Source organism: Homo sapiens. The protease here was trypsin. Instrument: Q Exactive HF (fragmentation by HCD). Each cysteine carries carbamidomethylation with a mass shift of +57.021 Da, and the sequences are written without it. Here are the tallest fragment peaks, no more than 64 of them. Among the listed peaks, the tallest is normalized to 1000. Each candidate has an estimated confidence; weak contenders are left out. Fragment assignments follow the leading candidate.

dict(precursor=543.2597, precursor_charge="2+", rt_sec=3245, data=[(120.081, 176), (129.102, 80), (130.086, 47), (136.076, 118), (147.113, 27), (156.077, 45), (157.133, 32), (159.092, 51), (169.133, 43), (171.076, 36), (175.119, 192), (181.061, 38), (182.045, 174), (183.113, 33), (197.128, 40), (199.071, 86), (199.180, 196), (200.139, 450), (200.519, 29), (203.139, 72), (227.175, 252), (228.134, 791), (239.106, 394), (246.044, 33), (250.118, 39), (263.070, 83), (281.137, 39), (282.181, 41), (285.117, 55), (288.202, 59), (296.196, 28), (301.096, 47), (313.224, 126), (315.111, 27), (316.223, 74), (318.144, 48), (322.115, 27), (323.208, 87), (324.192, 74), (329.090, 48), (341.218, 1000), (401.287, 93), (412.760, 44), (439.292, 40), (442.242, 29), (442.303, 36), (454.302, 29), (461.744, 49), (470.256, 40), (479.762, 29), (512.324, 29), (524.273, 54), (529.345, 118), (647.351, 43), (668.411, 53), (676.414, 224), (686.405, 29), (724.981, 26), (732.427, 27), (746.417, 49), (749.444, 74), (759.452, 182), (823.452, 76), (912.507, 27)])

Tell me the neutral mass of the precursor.
1084.505 Da; that is (m/z − 1.00728) times 2.

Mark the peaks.
676.414 y5, 175.119 y1, 759.452 y6-CH4SO, 120.081 Imm-F, 529.345 y4, 401.287 y3, 199.071 b2-CH4SO, 263.070 b2, 823.452 y6, 288.202 y2, 512.324 y4-NH3

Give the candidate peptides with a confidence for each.
DM[Oxidation]M[Oxidation]FQLLR (firm, 99%)